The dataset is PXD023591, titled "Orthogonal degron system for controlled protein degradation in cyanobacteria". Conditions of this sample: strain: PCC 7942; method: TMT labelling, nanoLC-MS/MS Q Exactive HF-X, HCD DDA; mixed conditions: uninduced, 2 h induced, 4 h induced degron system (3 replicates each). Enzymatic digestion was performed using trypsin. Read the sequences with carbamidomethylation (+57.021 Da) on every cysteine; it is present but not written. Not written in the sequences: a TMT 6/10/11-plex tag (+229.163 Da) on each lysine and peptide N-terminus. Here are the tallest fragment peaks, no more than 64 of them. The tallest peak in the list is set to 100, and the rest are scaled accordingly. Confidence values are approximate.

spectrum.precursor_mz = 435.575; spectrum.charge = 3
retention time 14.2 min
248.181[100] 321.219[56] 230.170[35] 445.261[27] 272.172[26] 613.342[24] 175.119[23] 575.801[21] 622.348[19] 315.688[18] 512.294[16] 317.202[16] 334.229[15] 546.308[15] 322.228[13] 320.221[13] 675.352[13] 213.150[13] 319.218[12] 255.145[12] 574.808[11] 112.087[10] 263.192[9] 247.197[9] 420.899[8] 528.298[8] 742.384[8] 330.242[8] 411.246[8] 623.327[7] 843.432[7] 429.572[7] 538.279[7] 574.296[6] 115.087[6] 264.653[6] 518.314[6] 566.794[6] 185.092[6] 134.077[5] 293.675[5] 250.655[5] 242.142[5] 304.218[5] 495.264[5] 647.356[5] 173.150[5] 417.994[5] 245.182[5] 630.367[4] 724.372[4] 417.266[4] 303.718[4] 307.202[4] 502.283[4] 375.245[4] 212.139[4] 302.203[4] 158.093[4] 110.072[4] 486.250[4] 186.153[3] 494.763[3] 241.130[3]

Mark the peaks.
175.119,y1
272.172,y2
630.367,y5
315.688,y5^2+
494.763,y8^2+
317.202,b1
445.261,b2
546.308,b3
675.352,b4
158.093,y1-NH3
255.145,y2-NH3
411.246,y3-NH3
512.294,y4-NH3
613.342,y5-NH3
742.384,y6-NH3
843.432,y7-NH3
486.250,y8-NH3^2+
528.298,b3-H2O
417.266,a2
518.314,a3
647.356,a4
429.572,prec-H2O^3+
112.087,immonium R-NH3
230.170,intact tag

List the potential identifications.
SQTETTRPR, 99%

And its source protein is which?
Thioredoxin domain-containing protein (Synpcc7942_2539, Q31K50), residues 162 to 170 (shared; other genes: 1).

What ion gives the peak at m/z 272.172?
It is y2 at m/z 272.172: the last 2 residues (PR), charge 1+.